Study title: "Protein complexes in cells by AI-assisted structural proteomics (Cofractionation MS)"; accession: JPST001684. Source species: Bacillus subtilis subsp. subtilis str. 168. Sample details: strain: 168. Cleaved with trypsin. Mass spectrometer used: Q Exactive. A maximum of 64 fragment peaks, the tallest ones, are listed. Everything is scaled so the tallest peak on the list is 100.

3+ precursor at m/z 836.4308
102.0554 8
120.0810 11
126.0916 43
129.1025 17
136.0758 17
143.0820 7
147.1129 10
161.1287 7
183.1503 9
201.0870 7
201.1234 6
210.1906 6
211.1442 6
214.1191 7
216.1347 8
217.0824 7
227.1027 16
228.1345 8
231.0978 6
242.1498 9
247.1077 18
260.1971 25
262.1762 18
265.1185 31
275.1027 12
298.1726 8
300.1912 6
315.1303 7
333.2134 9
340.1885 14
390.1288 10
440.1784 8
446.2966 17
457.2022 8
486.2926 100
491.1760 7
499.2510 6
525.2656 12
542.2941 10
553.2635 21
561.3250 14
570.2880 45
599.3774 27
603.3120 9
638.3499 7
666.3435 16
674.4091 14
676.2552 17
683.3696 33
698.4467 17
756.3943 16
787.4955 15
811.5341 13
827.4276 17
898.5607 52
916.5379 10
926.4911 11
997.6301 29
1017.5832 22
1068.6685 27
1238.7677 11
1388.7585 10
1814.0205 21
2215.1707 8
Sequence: no reliable match